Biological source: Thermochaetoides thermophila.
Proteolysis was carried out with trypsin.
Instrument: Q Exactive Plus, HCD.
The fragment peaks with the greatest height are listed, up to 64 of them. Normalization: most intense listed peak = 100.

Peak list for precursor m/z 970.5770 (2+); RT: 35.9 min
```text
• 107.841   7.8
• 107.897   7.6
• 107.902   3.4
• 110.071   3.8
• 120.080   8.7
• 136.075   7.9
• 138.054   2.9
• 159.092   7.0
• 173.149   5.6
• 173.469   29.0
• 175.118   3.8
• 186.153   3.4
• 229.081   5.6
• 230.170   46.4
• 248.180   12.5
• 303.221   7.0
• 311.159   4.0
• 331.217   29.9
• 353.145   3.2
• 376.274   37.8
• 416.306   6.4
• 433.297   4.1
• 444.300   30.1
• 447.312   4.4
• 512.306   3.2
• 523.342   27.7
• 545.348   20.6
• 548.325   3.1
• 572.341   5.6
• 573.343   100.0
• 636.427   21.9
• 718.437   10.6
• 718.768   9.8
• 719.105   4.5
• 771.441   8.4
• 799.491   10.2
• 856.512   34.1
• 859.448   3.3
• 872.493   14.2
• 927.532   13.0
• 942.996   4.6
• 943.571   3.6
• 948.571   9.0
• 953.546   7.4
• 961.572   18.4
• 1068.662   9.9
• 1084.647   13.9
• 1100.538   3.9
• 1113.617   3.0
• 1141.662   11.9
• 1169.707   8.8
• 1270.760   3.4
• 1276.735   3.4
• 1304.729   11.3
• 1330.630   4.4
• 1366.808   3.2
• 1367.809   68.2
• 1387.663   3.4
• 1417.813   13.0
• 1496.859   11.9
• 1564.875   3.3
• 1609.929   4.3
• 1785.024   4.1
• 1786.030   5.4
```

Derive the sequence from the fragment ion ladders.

The 2+ precursor ion, m/z 970.5770, has neutral mass 1939.139 Da.

y series read C-terminus first; origin at water plus a proton (19.018):
y1 376.274: +357.256 = K(+229.16)
y2 523.342: +147.068 = F
y3 636.427: +113.085 = L/I
y4 799.491: +163.064 = Y
y5 856.512: +57.021 = G
y7 1068.662: +212.150 = a gap (could be L/I + V, in either order)
y8 1169.707: +101.045 = T
y9 1270.760: +101.053 = T
y10 1367.809: +97.049 = P
y11 1496.859: +129.050 = E
y12 1609.929: +113.070 = L/I
Delta mass, final y ion to intact peptide (MH+): 330.22 = T with the terminal +229.16

Stepping through the b ions from the N-terminus, beginning from a proton (1.007):
b1 331.217: +330.210 = T with the terminal +229.16
b2 444.300: +113.083 = L/I
b3 573.343: +129.043 = E
b5 771.441: +198.098 = a gap (could be P + T, in either order)
b6 872.493: +101.052 = T
b8 1084.647: +212.154 = a gap (could be L/I + V, in either order)
b9 1141.662: +57.015 = G
b10 1304.729: +163.067 = Y
b11 1417.813: +113.084 = L/I
b12 1564.875: +147.062 = F
Remainder from the last b ion to MH+ minus water: 357.26 = K(+229.16)

Result: [TMT6plex]-TLEPTT<212.154>GYLFK[TMT6plex], incomplete where a mass is shown. I and L are not distinguished.

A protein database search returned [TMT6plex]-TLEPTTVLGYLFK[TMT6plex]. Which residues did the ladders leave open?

Gap 212.154 -> VL (212.152)
The whole peptide comes to 1939.144 Da, against 1939.139 measured.

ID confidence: confident
Peak labels:
120.08,immonium F
136.08,immonium Y
230.17,tag ion
303.22,a1+
331.22,b1+
376.27,y1+
416.31,a2+
444.30,b2+
512.31,int. PTTVL
523.34,y2+
545.35,a3+
573.34,b3+
636.43,y3+
771.44,b5+
799.49,y4+
856.51,y5+
872.49,b6+
953.55,b7-H2O+
961.57,parent-H2O++
1068.66,y7+
1084.65,b8+
1141.66,b9+
1169.71,y8+
1270.76,y9+
1276.74,a10+
1304.73,b10+
1367.81,y10+
1417.81,b11+
1496.86,y11+
1564.88,b12+
1609.93,y12+